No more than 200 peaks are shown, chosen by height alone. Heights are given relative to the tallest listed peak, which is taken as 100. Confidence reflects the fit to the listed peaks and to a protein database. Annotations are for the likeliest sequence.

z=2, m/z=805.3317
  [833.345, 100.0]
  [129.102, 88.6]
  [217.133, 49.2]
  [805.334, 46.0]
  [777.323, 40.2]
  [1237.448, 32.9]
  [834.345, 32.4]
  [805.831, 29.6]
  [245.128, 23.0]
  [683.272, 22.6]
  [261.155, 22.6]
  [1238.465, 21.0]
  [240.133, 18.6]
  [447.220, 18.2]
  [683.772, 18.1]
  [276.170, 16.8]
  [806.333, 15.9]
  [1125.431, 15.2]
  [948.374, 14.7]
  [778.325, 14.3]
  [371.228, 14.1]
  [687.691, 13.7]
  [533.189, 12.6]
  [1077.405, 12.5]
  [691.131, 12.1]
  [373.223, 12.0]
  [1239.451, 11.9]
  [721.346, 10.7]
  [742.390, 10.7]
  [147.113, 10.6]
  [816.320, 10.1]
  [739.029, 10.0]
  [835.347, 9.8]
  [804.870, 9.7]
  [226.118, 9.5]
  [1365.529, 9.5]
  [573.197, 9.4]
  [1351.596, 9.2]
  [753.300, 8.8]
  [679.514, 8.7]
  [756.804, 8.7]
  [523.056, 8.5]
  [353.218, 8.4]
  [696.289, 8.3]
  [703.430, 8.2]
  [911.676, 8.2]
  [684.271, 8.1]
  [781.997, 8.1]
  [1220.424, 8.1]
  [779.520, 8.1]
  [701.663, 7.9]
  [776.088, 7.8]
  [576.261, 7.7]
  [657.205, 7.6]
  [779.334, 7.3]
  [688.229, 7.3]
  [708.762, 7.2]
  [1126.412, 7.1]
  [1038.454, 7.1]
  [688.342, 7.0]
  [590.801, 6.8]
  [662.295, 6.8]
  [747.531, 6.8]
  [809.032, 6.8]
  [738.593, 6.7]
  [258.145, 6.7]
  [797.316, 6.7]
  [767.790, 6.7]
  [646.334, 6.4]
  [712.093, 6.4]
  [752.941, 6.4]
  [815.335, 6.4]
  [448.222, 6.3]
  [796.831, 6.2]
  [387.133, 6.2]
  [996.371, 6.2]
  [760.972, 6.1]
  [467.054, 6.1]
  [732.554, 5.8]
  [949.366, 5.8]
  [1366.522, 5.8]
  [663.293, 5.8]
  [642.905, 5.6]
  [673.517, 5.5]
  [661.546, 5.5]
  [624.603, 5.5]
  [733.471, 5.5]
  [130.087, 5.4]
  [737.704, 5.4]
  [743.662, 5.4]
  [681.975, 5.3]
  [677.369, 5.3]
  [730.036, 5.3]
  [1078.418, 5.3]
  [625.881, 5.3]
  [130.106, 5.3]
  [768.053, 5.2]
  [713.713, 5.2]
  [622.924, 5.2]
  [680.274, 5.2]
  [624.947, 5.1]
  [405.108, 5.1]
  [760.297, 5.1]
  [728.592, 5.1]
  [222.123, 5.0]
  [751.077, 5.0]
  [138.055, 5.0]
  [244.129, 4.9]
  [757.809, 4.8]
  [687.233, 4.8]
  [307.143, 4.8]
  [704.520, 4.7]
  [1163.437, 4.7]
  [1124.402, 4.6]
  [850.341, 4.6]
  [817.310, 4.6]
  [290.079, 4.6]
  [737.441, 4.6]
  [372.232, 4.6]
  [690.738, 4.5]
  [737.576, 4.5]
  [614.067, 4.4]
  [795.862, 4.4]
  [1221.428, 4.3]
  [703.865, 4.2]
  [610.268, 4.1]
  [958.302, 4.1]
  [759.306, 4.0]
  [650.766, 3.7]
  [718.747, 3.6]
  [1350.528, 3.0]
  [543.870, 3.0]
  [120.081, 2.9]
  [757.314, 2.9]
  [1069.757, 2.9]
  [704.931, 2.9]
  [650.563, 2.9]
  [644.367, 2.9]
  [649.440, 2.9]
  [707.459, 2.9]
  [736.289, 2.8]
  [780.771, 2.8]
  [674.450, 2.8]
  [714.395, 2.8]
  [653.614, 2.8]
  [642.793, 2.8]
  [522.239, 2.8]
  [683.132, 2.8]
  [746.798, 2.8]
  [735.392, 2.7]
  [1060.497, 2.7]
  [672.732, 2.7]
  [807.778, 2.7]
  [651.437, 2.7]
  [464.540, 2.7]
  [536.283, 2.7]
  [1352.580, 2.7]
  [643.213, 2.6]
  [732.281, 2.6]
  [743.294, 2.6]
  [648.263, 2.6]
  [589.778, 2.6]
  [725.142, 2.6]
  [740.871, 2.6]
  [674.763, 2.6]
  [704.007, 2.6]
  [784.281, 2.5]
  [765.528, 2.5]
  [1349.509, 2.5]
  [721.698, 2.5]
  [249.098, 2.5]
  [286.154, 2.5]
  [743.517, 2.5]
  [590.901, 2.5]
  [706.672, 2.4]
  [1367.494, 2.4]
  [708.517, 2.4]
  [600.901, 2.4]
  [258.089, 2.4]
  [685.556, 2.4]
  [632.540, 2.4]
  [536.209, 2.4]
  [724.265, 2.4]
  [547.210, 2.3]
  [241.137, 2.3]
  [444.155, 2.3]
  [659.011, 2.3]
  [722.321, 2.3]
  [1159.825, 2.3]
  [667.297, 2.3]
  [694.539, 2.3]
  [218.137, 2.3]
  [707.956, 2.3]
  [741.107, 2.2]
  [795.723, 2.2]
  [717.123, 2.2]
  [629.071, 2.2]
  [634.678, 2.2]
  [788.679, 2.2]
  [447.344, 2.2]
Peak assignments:
147.11  y1
261.16  y2
447.22  y4
576.26  y5
736.29  y6
833.35  y7
948.37  y8
1077.41  y9
1237.45  y10
1365.53  y11
683.27  y11(2+)
756.80  y12(2+)
245.13  b2
373.22  b3
662.30  b5
777.32  b6
1163.44  b9
1349.51  b11
732.28  b12(2+)
129.10  y1-H2O
130.09  y1-NH3
244.13  y2-NH3
815.34  y7-H2O
816.32  y7-NH3
1220.42  y10-NH3
674.76  y11-NH3(2+)
759.31  b6-H2O
760.30  b6-NH3
217.13  a2
796.83  prec-NH3(2+)
805.33  prec(2+)
258.09  PC[Carbamidomethyl] internal
276.17  FK internal
290.08  C[Carbamidomethyl]E internal
387.13  PC[Carbamidomethyl]E internal
405.11  C[Carbamidomethyl]ED internal
444.16  PC[Carbamidomethyl]EG internal
573.20  PC[Carbamidomethyl]EGE internal
120.08  F immonium
130.11  y1-H2O 13C
218.14  a2 13C
448.22  y4 13C
663.29  b5 13C
683.77  y11(2+) 13C
684.27  y11(2+) 13C2
778.33  b6 13C
779.33  b6 13C2
805.83  prec(2+) 13C
806.33  prec(2+) 13C2
834.35  y7 13C
835.35  y7 13C2
1078.42  y9 13C
1221.43  y10-NH3 13C
1366.52  y11 13C
Shortlist:
  PFKC[Carbamidomethyl]EDPC[Carbamidomethyl]EGENK - 99%
Mods: carbamidomethylation on C4 and carbamidomethylation on C8
Calculated mass: 1608.6548 Da
Cleavages seen: 11 of 12
Protein match: A-kinase anchor protein 4 (AKAP4, Q5JQC9)
Position in protein: 642-654
Measured neutral mass: 1608.649 Da
Stretches of unproven order: G10-E11

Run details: The sample was prepared from Homo sapiens. Frag. method: HCD.